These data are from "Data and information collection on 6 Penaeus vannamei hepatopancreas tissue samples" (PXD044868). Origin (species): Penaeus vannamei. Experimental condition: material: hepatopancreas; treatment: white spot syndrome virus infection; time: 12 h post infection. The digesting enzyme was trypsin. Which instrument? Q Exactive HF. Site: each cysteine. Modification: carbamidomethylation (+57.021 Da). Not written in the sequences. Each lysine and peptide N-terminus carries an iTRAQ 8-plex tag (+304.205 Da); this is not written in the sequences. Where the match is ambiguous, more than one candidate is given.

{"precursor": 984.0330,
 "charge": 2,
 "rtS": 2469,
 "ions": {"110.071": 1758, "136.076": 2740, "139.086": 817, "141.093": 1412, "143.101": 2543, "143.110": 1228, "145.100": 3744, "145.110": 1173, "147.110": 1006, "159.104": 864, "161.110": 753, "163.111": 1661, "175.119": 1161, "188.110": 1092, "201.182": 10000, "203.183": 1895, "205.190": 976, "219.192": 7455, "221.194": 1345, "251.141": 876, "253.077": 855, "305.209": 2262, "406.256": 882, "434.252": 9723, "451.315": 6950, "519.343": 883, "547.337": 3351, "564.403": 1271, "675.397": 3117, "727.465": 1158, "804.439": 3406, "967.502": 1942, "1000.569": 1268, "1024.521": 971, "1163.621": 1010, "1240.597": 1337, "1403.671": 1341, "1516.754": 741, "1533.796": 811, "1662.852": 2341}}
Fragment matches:
y1 +K	451.315
y2 +L	564.403
y3 +Y	727.465
y6 +GSE	1000.569
y7 +Y	1163.621
y10 +LQE	1533.796
b1 +E	434.252
b2 +L	547.337
b3 +Q	675.397
b4 +E	804.439
b5 +Y	967.502
b6 +G	1024.521
b8 +SE	1240.597
b9 +Y	1403.671
b10 +L	1516.754
a1	406.256
a2	519.343
imm Y	136.076
Matches:
- ELQEYGSEYLK (very strong)
PTMs: only the fixed ones | Elemental formula: C75[13C]14H139N19[15N]2O28 | Theoretical neutral mass: 1966.0509 Da | Matched intensity: 48% | Bonds covered: 9 of 10 | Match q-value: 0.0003 | Source protein: Prolyl 3-hydroxylase 1 (C7M84_009034, A0A423T7Z1) | Location: 192-202 | Measured neutral mass: 1966.051 Da | Residues the ladder does not order: S7-E8